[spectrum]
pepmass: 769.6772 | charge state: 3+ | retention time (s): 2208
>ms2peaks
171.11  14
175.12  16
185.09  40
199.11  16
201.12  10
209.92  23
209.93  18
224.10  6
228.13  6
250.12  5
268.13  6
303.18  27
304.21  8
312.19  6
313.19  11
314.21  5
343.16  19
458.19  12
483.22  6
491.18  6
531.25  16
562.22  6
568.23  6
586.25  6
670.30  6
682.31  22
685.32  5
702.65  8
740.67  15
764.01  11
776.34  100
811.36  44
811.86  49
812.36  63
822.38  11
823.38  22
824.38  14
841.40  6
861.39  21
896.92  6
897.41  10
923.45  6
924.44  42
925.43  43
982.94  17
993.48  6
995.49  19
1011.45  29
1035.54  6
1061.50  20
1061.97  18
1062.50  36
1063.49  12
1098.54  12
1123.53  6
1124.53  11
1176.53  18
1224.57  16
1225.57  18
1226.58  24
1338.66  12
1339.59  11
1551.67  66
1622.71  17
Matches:
#1 SPTGN[Deamidated]GAVAPDYDHLESYEQR (99%)
Molecular formula: C98H143N27O38
Calculated monoisotopic mass: 2306.0087 Da
Mass error: +0.4 ppm
Matched intensity: 70%
Cleavages seen: 17 of 20
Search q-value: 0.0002
Observed mass: 2306.010 Da
Order not shown by the fragments: P10-D11, S17-E19
Peak annotations: 175.12 [y1] | 303.18 [y2] | 682.31 [y5] | 811.36 [y6] | 924.44 [y7] | 1061.50 [y8] | 531.25 [y8(2+)] | 1176.53 [y9] | 1339.59 [y10] | 670.30 [y10(2+)] | 1551.67 [y12] | 776.34 [y12(2+)] | 1622.71 [y13] | 811.86 [y13(2+)] | 861.39 [y14(2+)] | 896.92 [y15(2+)] | 925.43 [y16(2+)] | 982.94 [y17(2+)] | 1011.45 [y18(2+)] | 1061.97 [y19(2+)] | 740.67 [y20(3+)] | 185.09 [b2] | 343.16 [b4] | 458.19 [b5] | 586.25 [b7] | 685.32 [b8] | 268.13 [b3-18] | 568.23 [b7-18] | 764.01 [precursor-17(3+)] | 171.11 [int. AV] | 199.11 [int. PT] | 228.13 [int. GAV] | 491.18 [int. PDYD] | 812.36 [y13(2+) 13C] | 897.41 [y15(2+) 13C]

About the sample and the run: The origin of the sample is Synechocystis sp. PCC 6803 substr. GT-I. Sample conditions: strain: PCC 6803 substrain GT-I; material: cells; medium: BG-11; setting: turbidostat photobioreactor, artificial day-night light regime, 7% CO2. Protease used: trypsin. Spectra from Q Exactive HF, fragmentation method HCD.